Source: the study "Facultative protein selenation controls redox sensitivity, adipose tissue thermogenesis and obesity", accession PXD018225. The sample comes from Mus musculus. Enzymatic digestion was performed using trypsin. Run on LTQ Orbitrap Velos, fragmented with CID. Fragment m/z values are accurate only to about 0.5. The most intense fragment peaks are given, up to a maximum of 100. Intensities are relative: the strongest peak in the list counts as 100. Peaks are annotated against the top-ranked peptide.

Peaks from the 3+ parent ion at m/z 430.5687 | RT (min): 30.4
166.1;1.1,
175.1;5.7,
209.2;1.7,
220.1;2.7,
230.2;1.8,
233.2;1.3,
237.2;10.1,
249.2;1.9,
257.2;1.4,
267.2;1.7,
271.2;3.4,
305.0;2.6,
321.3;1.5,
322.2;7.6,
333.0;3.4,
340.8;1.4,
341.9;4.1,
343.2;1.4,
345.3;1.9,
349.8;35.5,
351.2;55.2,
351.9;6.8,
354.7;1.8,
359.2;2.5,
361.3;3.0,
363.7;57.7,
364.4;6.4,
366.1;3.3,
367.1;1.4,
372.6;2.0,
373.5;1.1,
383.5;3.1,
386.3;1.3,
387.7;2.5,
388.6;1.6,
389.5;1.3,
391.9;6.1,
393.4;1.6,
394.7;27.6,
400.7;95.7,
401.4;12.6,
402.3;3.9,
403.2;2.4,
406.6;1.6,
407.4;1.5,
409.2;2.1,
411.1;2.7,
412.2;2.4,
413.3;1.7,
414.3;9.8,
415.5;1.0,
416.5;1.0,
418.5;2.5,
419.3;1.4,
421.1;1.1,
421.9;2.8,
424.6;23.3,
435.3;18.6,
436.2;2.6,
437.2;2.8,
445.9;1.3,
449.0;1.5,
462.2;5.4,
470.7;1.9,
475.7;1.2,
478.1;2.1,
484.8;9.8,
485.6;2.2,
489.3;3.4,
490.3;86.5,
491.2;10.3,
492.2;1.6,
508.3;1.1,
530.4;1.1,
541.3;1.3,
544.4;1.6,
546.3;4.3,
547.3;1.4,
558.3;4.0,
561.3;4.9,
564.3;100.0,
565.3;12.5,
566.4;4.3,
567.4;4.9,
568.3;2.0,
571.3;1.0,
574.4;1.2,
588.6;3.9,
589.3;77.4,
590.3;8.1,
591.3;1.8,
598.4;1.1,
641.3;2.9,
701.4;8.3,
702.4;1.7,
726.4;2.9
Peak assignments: y4 = 564.3; y6++ = 400.7; b2 = 490.3; b3 = 589.3; b4++ = 363.7; y5++ = 351.2; p-H2O+++ = 424.6; y3 = 435.3; y4 M+1 = 565.3; b2 M+1 = 491.2; b6++ = 484.8; y5 = 701.4; b3 M+1 = 590.3; y2 = 322.2; y1 = 175.1; a2 = 462.2; a3 = 561.3; b7++ = 558.3; b1 = 361.3; b4 = 726.4; y3 M+1 = 436.2; y5 M+1 = 702.4
Peptide: (tmt)-MEVHELFR (almost certain)
Modified residues: a TMT 6/10/11-plex tag on the N-terminus
Molecular formula: C55[13C]4H93N14[15N]O15S
Matched intensity: 70%
Bonds covered: 7 of 7
Taxon: Mus musculus